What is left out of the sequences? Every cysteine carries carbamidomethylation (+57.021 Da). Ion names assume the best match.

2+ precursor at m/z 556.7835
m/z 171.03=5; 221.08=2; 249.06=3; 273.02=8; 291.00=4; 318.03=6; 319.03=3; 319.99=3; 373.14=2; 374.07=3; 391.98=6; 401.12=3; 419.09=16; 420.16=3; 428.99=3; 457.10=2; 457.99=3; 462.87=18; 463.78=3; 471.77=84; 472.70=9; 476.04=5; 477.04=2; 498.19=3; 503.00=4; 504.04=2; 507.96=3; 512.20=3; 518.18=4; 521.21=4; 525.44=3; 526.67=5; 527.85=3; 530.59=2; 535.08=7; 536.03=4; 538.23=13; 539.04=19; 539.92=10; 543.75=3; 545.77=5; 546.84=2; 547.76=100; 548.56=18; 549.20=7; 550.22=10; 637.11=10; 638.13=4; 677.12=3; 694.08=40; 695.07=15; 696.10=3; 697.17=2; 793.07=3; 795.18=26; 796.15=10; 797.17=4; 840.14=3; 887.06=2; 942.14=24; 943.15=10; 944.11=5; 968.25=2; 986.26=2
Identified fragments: y3 +GSK = 291.00; y4 +T = 391.98; y5 +A = 462.87; y6 +S = 550.22; y7 +S = 637.11; y8 +G = 694.08; y9 +T = 795.18; y10 +F = 942.14; y10++ = 471.77; b2 +VA = 171.03; b3 +F = 318.03; b4 +T = 419.09; b5 +G = 476.04; y3-H2O = 273.02; y4-H2O = 374.07; y8-NH3 = 677.12; b4-H2O = 401.12; b5-H2O = 457.99; p-H2O++ = 547.76; b4 M+1 = 420.16; y5 M+1 = 463.78; y7 M+1 = 638.13; y8 M+1 = 695.07; y9 M+1 = 796.15; y10 M+1 = 943.15
Sequences that fit:
1) VAFTGSSATGSK | confident, 99%
Modifications: none | Share of listed intensity explained: 70% | Measured neutral mass: 1111.552 Da | Order not shown by the fragments: V1-A2, G10-K12

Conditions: enzyme=trypsin. The fragmentation method was CID. Fragment m/z values are accurate only to about 0.5.